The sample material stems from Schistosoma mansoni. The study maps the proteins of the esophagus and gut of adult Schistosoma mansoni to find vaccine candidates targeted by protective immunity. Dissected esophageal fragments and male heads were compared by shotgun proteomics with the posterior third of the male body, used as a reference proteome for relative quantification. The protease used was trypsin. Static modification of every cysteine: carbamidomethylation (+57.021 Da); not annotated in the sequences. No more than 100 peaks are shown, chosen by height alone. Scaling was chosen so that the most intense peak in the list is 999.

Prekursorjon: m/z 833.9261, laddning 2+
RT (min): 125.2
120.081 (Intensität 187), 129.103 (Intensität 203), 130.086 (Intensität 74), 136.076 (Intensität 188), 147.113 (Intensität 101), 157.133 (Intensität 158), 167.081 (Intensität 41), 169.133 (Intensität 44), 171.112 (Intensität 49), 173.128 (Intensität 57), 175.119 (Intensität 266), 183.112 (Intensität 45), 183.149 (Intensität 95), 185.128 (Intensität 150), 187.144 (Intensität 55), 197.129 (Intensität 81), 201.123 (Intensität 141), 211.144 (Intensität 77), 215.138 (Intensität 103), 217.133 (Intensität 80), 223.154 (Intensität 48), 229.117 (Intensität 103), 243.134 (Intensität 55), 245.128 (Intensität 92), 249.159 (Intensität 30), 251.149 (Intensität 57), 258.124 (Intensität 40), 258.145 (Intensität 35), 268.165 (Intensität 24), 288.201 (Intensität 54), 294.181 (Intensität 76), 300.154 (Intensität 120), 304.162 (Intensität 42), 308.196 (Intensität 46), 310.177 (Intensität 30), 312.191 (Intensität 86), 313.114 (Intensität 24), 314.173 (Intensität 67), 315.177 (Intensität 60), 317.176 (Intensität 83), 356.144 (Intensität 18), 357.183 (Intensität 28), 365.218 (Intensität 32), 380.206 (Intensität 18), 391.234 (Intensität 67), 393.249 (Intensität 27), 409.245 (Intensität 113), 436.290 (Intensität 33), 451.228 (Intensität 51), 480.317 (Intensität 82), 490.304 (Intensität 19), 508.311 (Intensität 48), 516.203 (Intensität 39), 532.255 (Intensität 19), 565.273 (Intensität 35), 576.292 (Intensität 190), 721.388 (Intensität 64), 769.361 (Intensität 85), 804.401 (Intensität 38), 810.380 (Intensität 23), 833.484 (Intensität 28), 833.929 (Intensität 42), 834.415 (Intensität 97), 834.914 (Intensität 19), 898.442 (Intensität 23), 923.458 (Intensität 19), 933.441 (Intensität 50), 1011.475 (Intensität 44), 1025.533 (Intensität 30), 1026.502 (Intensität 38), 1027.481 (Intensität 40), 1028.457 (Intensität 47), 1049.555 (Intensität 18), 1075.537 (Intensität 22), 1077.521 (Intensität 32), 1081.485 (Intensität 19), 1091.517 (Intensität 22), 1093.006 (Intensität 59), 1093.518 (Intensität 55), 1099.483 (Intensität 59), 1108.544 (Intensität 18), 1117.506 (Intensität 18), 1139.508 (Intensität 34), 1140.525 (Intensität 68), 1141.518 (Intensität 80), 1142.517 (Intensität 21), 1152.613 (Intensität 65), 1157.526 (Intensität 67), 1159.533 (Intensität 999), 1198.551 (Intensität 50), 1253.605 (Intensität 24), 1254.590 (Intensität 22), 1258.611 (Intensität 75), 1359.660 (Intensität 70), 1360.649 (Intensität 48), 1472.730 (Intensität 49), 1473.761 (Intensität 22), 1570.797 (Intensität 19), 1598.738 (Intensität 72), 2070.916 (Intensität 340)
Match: PPLTVPEELDQCLR (confident)
Modified residues: only the fixed ones; Molecular formula: C72H119N19O24S; Calculated monoisotopic mass: 1665.8396 Da; Bonds covered: 9 of 13; Neutral mass: 1665.838 Da
Identified fragments:
| m/z | ion |
|---|---|
| 175.119 | y1 |
| 288.201 | y2 |
| 576.292 | y4 |
| 804.401 | y6 |
| 933.441 | y7 |
| 1159.533 | y9 |
| 1258.611 | y10 |
| 1359.660 | y11 |
| 1472.730 | y12 |
| 308.196 | b3 |
| 409.245 | b4 |
| 508.311 | b5 |
| 1141.518 | y9-H2O |
| 391.234 | b4-H2O |
| 490.304 | b5-H2O |
| 480.317 | a5 |
| 833.929 | p++ |
| 294.181 | int(PLT-H2O) |
| 312.191 | int(PLT) |
| 356.144 | int(PEE) |
| 1142.517 | y9-H2O 13C |